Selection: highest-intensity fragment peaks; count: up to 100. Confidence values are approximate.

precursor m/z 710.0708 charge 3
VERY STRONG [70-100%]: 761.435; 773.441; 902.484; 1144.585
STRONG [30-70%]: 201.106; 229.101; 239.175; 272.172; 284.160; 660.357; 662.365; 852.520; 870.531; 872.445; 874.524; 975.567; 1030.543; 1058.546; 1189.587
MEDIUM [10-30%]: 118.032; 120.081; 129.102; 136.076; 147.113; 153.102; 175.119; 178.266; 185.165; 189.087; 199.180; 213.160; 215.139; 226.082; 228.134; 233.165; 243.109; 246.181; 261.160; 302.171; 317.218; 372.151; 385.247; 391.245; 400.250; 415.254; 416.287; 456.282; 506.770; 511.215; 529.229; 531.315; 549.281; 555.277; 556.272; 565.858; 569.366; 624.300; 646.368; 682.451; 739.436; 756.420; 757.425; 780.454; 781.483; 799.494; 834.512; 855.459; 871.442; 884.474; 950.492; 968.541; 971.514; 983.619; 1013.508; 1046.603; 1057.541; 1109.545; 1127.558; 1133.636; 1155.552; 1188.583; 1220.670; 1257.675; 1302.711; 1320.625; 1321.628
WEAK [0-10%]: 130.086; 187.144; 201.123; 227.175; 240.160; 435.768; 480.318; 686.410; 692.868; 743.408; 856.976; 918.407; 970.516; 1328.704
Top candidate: RSTIITKAINQELEDVAVK
Assignment confidence: very high
PTMs: none
Molecular formula: C92H162N26O31
Error: +0.3 ppm
Share of listed intensity explained: 30%
Bond coverage: 12 of 18
Protein's organism: Saccharomyces cerevisiae
Measured neutral mass: 2127.191 Da
Explained peaks:
- 147.113: y1
- 246.181: y2
- 317.218: y3
- 416.287: y4
- 531.315: y5
- 660.357: y6
- 773.441: y7
- 902.484: y8
- 1030.543: y9
- 1144.585: y10
- 1257.675: y11
- 1328.704: y12
- 129.102: y1-18
- 130.086: y1-17
- 756.420: y7-17
- 884.474: y8-18
- 1013.508: y9-17
- 506.770: y9-18^2+
- 1127.558: y10-17
- 284.160: internal STI-18
- 302.171: internal STI
- 372.151: internal NQE
- 415.254: internal STII

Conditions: The biological material was derived from Saccharomyces cerevisiae. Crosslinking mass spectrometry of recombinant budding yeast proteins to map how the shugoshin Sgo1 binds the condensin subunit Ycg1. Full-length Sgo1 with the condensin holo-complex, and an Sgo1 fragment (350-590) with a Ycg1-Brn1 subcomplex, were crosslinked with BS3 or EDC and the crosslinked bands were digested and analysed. Conditions of this sample: material: recombinant full-length Sgo1 with condensin holo-complex; treatment: BS3 crosslinking; extract: gel band, GluC then trypsin digest. Cleaved with trypsin. Source instrument: Orbitrap Fusion Lumos.